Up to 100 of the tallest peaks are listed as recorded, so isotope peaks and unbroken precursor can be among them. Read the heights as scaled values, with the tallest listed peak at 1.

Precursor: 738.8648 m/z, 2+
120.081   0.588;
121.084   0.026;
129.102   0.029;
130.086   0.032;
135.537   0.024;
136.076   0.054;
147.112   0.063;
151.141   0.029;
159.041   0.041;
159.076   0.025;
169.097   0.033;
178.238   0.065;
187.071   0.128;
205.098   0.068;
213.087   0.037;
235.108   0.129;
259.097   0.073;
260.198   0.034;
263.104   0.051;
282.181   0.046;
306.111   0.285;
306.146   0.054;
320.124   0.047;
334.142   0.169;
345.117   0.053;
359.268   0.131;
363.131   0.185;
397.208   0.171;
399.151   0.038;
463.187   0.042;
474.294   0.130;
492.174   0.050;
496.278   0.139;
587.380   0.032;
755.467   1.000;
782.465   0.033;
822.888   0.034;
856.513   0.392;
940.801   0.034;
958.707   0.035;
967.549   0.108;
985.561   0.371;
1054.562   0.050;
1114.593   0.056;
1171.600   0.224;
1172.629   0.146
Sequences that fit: {"[Carbamyl]-DFGEETPALDVLK": 0.85}
Elemental formula: C65H101N15O24; Monoisotopic mass: 1475.7144 Da; Precursor mass error: +0.4 ppm; Backbone bonds with an ion: 11 of 12; Stretches of unproven order: P7-A8
Assignments:
120.081 immonium F
121.084 immonium F isotope
129.102 y1-H2O
130.086 y1-NH3
147.112 y1
159.041 b1
159.076 GE-CO internal
169.097 PA internal
187.071 GE internal
205.098 FG internal
260.198 y2
282.181 PAL internal
306.111 b2
334.142 FGE internal
345.117 b3-H2O
359.268 y3
363.131 b3
397.208 PALD internal
463.187 FGEE internal
474.294 y4
492.174 b4
496.278 PALDV internal
587.380 y5
755.467 y7
856.513 y8
967.549 y9-H2O
985.561 y9
1114.593 y10

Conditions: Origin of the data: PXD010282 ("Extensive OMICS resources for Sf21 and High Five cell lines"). Species in the dataset: Spodoptera frugiperda and Trichoplusia ni. Conditions of this sample: strain: High Five; material: cells; extract: tryptic peptides, high pH reversed-phase prefractionated; method: MaxQuant Andromeda peak list, HCD FTMS. The digesting enzyme was trypsin. Fragment m/z values are singly charged equivalents where a charge could be assigned, and as recorded otherwise.